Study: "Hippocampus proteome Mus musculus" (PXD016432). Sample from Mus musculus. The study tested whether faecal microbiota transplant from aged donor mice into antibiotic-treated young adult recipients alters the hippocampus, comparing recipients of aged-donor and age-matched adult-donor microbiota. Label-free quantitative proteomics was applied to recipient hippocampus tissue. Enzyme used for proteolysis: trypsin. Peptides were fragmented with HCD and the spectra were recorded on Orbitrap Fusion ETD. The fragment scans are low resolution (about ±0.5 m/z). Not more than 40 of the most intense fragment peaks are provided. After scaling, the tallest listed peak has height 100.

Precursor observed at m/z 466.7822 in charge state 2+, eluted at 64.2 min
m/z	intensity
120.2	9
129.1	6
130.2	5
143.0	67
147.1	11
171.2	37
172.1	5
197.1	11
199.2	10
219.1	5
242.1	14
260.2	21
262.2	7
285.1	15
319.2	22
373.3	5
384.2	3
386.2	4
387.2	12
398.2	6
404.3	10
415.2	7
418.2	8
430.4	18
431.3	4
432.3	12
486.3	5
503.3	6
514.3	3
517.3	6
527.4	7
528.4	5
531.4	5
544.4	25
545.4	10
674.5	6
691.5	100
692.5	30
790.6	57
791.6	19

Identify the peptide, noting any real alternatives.
[+43.0058]-VVFNGLLK [90%]

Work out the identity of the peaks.
- 120.2: Imm-F
- 129.1: y1-H2O
- 143.0: b1
- 147.1: y1
- 242.1: b2
- 260.2: y2
- 373.3: y3
- 430.4: y4
- 431.3: y4 M+1
- 486.3: b4-NH3
- 503.3: b4
- 527.4: y5-NH3
- 544.4: y5
- 545.4: y5 M+1
- 674.5: y6-NH3
- 691.5: y6
- 692.5: y6 M+1
- 790.6: y7
- 791.6: y7 M+1

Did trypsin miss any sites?
None present.

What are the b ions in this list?
b1, b2 and b4.

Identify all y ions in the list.
y1, y2, y3, y4, y5, y6 and y7.

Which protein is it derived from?
Protein kinase C epsilon type (Prkce, P16054), residues 2 to 9.